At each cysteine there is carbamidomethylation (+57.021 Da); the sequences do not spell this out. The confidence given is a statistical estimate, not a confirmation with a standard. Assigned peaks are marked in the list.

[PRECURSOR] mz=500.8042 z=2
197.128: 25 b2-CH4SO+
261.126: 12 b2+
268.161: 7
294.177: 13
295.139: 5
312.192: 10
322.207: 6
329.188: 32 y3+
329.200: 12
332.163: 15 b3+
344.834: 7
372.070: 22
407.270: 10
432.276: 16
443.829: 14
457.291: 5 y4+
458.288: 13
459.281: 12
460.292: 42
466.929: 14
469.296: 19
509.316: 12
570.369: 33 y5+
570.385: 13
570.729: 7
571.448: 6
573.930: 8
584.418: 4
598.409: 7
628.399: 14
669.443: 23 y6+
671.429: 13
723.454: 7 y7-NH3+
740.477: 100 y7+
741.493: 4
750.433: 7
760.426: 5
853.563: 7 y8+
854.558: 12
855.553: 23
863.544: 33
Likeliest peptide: M(ox)LAVLKPGR (very high)
Modifications: oxidation on M1
Order not shown by the fragments: P7-R9

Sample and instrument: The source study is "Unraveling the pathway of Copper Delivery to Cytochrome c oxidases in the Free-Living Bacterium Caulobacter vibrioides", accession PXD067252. In terms of species, the sample is from Caulobacter vibrioides NA1000. Experimental condition: strain: NA1000; material: whole cells. Digestion of the proteins employed trypsin. These spectra were measured on timsTOF Pro.